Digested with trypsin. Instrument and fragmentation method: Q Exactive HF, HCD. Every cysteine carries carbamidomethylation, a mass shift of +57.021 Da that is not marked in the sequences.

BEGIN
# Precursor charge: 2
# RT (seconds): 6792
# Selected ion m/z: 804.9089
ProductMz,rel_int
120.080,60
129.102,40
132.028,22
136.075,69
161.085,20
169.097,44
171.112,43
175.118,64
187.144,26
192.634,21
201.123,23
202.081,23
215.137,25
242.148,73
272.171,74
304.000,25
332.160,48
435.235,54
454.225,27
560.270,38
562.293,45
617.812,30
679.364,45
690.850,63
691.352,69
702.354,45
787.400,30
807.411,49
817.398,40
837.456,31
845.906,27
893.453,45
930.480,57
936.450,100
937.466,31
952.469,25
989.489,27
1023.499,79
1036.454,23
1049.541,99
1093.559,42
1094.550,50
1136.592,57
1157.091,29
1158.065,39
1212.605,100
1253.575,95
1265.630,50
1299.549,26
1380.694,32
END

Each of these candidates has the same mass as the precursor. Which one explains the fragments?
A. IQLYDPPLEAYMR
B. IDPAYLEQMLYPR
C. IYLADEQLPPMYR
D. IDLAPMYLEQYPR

The answer is IDPAYLEQMLYPR, option B. A count of matched b and y ions gives 2 for A, 11 for B, 1 for C and 5 for D.

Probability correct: 99%
Labelled peaks:
y1 175.118
y2 272.171
y3 435.235
y5 679.364
y6 807.411
y7 936.450
y8 1049.541
y9 1212.605
y11 1380.694
y11++ 690.850
b5 560.270
y10-H2O 1265.630
a2 201.123
PAY internal 332.160
immonium Y 136.075
y11++ M+1 691.352